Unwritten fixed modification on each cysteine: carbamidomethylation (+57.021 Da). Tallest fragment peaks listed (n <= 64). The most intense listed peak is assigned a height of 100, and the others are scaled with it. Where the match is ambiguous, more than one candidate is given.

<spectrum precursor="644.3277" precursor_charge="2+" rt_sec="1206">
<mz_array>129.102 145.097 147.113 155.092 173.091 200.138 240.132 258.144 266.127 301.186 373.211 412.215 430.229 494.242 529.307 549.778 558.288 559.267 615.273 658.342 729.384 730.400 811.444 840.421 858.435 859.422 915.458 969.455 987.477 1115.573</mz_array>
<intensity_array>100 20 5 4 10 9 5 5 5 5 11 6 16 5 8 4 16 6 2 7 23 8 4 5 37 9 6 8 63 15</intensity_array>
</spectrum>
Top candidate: TAKEEAERPEK 0.99
PTMs: none | Elemental formula: C53H90N16O21 | Calculated monoisotopic mass: 1286.6466 Da | Matched intensity: 91% | Bond coverage: 8 of 10 | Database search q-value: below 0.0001 | Protein's organism: Rattus norvegicus
Identified fragments:
129.102	y1-H2O
145.097	a2
147.113	y1
173.091	b2
200.138	int(AK)
258.144	y2-H2O
301.186	b3
373.211	y3
412.215	b4-H2O
430.229	b4
494.242	y8++
529.307	y4
549.778	y9-NH3++
558.288	y9++
559.267	b5
658.342	y5
729.384	y6
840.421	y7-H2O
858.435	y7
915.458	b8
969.455	y8-H2O
987.477	y8
1115.573	y9

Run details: Species sampled: Rattus norvegicus. Protein cleavage by trypsin. Spectra were acquired on Q Exactive.